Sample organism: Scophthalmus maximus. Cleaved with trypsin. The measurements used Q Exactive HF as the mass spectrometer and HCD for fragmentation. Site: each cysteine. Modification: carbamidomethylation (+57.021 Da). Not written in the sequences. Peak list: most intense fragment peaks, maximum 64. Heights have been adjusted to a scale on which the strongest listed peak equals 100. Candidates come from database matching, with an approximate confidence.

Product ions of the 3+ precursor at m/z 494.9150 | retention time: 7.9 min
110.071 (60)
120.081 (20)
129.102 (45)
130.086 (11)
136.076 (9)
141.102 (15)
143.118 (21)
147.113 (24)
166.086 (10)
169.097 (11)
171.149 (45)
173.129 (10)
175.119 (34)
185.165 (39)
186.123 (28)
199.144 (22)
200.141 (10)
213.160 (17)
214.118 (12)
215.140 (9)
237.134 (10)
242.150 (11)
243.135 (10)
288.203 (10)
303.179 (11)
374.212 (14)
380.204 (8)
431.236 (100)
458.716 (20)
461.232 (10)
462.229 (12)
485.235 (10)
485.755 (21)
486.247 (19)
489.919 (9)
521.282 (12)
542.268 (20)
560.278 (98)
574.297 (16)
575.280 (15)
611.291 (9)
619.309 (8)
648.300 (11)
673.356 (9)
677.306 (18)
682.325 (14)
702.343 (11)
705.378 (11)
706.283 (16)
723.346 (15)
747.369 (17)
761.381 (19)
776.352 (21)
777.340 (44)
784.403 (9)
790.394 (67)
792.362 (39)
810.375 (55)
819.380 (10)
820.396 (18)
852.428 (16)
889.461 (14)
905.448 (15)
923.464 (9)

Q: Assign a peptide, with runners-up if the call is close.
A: NVVHASDSLEGAQR (0.99)

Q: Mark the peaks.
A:
110.071 immonium H
175.119 y1
186.123 a2
214.118 b2
303.179 y2
374.212 y3
431.236 y4
462.229 b9++
521.282 b5
542.268 y5-H2O
560.278 y5
673.356 y6
723.346 b7
792.362 b8-H2O
810.375 b8
905.448 b9-H2O
923.464 b9